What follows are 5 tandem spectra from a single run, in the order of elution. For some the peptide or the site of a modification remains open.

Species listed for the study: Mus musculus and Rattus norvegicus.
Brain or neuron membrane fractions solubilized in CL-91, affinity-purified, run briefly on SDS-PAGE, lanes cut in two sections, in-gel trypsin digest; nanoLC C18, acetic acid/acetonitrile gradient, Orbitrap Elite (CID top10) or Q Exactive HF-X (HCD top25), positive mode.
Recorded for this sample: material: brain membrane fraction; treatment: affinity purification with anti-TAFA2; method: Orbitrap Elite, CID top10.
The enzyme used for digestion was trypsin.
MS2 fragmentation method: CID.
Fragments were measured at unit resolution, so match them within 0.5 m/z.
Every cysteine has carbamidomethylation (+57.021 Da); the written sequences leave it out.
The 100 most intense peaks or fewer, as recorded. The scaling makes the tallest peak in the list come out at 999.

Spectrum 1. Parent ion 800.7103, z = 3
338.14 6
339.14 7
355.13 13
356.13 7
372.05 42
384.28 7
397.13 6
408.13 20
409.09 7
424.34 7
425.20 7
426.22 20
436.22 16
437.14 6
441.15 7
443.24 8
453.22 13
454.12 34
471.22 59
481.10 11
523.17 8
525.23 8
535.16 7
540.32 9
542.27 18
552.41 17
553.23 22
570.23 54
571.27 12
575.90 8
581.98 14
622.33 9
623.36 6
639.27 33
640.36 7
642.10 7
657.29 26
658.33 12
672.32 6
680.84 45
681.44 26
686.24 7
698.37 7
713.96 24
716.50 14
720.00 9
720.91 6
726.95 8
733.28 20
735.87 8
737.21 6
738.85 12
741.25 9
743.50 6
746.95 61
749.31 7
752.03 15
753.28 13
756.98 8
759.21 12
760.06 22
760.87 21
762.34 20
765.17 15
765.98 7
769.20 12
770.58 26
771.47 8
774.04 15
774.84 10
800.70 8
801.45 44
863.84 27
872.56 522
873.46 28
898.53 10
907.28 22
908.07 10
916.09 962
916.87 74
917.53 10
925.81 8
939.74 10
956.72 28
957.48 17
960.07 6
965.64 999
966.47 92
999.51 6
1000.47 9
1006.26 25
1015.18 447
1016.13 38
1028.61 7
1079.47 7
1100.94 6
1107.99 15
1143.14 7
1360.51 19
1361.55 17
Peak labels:
- 680.84: y12++
- 760.06: y14++
- 872.56: y16++
- 916.09: y17++
- 965.64: y18++
- 1015.18: y19++
- 372.05: b4
- 471.22: b5
- 570.23: b6
- 657.29: b7
- 454.12: b5-NH3
- 553.23: b6-NH3
- 639.27: b7-H2O
- 571.27: b6 isotope
- 640.36: b7-H2O isotope
- 658.33: b7 isotope
Putative peptide: NAGQ[+0.9840]VVSPQSAPACAENKNDVSR
Confidence: possible, 50%
Other contenders: N[+0.9840]AGQVVSPQSAPACAENKNDVSR [unlikely, 35%]

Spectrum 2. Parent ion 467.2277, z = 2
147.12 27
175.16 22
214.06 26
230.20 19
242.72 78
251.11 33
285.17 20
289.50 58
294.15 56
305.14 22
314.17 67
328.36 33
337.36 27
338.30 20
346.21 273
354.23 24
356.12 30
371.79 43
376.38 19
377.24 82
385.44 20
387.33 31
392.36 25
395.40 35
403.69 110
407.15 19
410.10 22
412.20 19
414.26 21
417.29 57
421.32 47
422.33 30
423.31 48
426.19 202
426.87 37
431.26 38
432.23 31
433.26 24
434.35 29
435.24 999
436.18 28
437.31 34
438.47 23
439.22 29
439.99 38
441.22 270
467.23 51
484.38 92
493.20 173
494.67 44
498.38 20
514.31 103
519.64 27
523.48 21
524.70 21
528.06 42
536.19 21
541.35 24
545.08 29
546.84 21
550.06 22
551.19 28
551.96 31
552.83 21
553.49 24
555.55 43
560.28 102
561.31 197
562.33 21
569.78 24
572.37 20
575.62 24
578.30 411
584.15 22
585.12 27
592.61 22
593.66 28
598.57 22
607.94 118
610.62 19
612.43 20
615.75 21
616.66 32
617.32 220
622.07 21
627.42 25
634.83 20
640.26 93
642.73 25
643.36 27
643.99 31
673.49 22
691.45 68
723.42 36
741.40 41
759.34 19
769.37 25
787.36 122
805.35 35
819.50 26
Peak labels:
- 147.12: y1
- 294.15: y2
- 441.22: y3
- 578.30: y4
- 691.45: y5
- 346.21: y5++
- 403.69: y6++
- 356.12: b3
- 493.20: b4
- 640.26: b5
- 787.36: b6
- 560.28: y4-H2O
- 561.31: y4-NH3
- 769.37: b6-H2O
- 562.33: y4-NH3 isotope
Putative peptide: [+27.9949]-VDLHFM[+15.9949]K
Confidence: probable, 90%
Other contenders: none

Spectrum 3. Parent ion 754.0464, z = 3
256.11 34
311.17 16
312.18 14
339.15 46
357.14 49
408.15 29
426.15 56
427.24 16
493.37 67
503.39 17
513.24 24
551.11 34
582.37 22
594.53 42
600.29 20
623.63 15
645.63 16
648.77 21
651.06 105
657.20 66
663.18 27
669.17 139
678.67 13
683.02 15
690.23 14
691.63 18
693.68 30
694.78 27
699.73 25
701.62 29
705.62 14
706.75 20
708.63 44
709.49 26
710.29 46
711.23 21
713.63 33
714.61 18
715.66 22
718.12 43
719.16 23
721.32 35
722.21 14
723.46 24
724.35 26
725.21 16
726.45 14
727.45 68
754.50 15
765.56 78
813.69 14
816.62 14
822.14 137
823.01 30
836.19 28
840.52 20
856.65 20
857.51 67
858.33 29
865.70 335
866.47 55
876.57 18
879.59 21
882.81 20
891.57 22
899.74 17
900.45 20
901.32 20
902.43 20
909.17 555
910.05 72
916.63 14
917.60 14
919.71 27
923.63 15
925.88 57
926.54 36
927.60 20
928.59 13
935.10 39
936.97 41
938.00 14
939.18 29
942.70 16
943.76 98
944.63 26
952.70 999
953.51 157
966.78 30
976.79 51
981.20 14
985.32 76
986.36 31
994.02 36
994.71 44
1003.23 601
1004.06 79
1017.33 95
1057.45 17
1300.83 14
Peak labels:
- 857.51: y7
- 594.53: y10++
- 651.06: y11++
- 765.56: y13++
- 822.14: y14++
- 865.70: y15++
- 909.17: y16++
- 952.70: y17++
- 1003.23: y18++
- 669.17: y18+++
- 256.11: b2
- 357.14: b3
- 879.59: b16++
- 936.97: b17++
- 339.15: b3-H2O
- 426.15: b4-H2O
- 513.24: b5-H2O
- 943.76: y17-H2O++ or y17-NH3++
- 427.24: b4-H2O isotope
- 858.33: y7 isotope
Putative peptide: [+27.9949]-NLTSSSLNDISDKPEKDQLK
Confidence: probable, 90%
Other contenders: none

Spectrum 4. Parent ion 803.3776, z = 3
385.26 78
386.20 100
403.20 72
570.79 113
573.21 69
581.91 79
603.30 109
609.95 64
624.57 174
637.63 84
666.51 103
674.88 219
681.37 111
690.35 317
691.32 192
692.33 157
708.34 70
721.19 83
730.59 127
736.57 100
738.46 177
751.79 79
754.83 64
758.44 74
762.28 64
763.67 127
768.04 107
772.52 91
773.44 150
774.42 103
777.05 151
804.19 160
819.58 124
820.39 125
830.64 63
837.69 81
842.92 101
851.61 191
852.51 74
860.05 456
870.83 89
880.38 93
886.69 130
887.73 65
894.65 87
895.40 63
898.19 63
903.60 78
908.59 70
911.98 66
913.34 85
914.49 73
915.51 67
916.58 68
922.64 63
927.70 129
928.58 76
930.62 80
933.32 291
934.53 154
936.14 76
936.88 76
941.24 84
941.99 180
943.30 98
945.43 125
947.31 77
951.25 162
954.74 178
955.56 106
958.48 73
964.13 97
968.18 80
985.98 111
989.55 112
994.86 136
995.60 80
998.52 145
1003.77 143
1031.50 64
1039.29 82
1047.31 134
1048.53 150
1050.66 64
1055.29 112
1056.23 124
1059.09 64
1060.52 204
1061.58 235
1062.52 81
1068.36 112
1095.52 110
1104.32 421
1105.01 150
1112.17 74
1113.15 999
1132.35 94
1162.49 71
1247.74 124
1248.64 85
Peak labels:
- 403.20: y3
- 603.30: y5
- 690.35: y6
- 819.58: y7
- 933.32: y8
- 1048.53: y9
- 1162.49: y10
- 581.91: y10++
- 674.88: y11++
- 913.34: b8
- 1060.52: b9
- 738.46: b12++
- 860.05: b14++
- 903.60: b15++
- 1003.77: b17++
- 385.26: y3-H2O
- 1031.50: y9-NH3
- 895.40: b8-H2O
- 386.20: y3-NH3 or a4
Putative peptide: AINDLDRDFWNN[+0.9840]NESTVQQK
Confidence: possible, 60%
Other contenders: AINDLDRDFWN[+0.9840]NNESTVQQK [unlikely, 25%]; AINDLDRDFWNNN[+0.9840]ESTVQQK [unlikely, 5%]

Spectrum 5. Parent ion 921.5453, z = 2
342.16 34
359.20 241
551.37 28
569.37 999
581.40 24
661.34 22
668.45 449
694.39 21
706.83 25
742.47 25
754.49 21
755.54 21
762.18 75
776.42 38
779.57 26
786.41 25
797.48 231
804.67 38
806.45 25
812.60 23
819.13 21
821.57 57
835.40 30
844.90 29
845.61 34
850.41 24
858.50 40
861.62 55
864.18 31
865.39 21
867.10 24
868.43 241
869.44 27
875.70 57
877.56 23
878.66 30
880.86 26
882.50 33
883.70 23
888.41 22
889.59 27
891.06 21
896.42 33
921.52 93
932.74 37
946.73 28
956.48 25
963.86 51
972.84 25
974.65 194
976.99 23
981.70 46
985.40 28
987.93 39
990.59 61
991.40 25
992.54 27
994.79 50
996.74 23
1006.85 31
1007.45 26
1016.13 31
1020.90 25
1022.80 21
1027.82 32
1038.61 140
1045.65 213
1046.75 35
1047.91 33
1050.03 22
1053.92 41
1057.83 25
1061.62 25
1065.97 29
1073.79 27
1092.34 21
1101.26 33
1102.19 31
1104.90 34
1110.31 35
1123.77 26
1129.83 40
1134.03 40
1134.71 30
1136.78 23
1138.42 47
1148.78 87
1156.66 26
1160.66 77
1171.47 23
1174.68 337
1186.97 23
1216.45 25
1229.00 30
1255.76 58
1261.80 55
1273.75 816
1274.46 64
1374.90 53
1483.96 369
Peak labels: no ion series assigned
Putative peptide: no reliable match